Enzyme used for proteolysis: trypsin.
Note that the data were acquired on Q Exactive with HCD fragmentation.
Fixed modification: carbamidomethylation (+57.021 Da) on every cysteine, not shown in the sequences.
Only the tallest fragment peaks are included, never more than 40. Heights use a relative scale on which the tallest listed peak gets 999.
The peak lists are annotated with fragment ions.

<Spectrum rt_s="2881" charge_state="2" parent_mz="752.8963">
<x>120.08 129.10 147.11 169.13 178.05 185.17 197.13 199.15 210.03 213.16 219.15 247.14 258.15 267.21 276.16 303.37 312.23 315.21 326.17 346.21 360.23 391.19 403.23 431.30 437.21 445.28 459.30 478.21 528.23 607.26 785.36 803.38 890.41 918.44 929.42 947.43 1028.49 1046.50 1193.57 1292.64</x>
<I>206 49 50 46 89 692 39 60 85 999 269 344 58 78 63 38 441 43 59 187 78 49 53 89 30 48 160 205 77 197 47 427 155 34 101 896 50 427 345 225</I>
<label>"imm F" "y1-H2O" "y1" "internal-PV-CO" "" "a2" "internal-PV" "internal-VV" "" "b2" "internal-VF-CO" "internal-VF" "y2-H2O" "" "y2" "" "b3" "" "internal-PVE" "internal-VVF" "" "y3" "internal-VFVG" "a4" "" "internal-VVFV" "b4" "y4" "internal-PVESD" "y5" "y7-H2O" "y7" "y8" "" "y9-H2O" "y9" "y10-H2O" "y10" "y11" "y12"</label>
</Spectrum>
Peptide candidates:
- IVVFVGSPVESDEK (very high)
Formula: C68H109N15O23; Calculated mass: 1503.7821 Da; Explained intensity: 94%; Backbone bonds with an ion: 11 of 13; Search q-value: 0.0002